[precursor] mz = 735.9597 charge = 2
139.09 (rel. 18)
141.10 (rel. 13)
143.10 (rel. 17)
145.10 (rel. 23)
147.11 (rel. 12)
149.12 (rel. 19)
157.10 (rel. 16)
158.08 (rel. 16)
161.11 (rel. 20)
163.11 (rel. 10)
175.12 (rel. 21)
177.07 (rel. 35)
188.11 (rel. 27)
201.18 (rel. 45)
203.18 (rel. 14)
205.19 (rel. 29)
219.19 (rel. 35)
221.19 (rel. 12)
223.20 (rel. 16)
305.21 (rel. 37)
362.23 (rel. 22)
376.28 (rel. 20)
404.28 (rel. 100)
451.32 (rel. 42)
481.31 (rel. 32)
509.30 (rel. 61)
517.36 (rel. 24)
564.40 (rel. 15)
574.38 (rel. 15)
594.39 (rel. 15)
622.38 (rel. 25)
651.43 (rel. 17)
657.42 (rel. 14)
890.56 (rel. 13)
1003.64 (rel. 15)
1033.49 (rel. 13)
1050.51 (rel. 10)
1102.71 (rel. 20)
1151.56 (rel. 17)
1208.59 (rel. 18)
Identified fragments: 451.32 [y1 +K[+304.2054]], 564.40 [y2 +I], 651.43 [y3 +S], 404.28 [b1 +[+304.2054]-V], 517.36 [b2 +I], 574.38 [b3 +G], 890.56 [y6-64], 1003.64 [y7-64], 657.42 [b4-64], 376.28 [a1], 305.21 [cleaved tag]
Peptide call: [+304.2054]-VIGM[+15.9949]VSIK[+304.2054] 0.99
Formula: C52[13C]14H119N15[15N]2O17S; Share of listed intensity explained: 33%; Backbone bonds with an ion: 6 of 7; Species: Phaeodactylum tricornutum; Observed mass: 1469.905 Da; Residues whose order the peaks leave open: M4-V5

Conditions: Species of origin: Phaeodactylum tricornutum. Sample conditions: material: cells. Proteolysis was carried out with trypsin. The peptides were measured on LTQ Orbitrap Velos.